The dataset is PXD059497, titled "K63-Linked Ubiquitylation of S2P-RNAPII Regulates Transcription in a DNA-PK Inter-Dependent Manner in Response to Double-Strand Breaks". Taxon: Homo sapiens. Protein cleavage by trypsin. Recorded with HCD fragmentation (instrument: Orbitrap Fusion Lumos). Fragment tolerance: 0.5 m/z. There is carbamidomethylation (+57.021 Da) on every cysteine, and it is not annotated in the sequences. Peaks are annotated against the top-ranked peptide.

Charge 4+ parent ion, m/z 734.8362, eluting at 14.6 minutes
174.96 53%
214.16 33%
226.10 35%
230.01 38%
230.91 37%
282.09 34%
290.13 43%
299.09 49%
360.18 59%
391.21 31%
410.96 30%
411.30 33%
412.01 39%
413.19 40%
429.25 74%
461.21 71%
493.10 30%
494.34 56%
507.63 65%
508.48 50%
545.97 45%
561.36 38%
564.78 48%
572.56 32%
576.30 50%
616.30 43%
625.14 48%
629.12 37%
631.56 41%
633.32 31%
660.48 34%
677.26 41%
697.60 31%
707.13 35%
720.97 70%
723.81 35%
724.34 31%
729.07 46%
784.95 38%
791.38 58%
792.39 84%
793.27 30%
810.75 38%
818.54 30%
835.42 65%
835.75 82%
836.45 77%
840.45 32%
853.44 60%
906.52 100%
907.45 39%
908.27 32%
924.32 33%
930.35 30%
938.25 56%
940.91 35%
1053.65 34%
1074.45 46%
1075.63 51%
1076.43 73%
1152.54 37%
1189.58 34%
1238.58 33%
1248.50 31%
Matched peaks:
| m/z | ion |
|---|---|
| 174.96 | y(1) +R |
| 360.18 | y(3) +GK |
| 461.21 | y(4) +T |
| 631.56 | y(6) +GL |
| 791.38 | y(7) +C |
| 906.52 | y(8) +D |
| 784.95 | y(14)^2 |
| 835.75 | y(15)^2 +T |
| 429.25 | b(3) +QYH |
| 625.14 | b(5) +PV |
| 724.34 | b(6) +V |
| 853.44 | b(7) +E |
| 924.32 | b(8) +A |
| 1238.58 | y(11) or b(22)^2 |
| 907.45 | y(8) 13C |
Suggested sequence: QYHPVVEATQNTESNSNMDCGLTGKR
Confidence: 99%
PTMs: only the fixed ones
Calculated mass: 2935.3189 Da
Error: -1.1 ppm
Bond coverage: 13 of 25
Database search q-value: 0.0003
Species: Homo sapiens
Order taken from the database: Q1-H3, P4-V5, T9-N11, E13-M18, G21-L22, G24-K25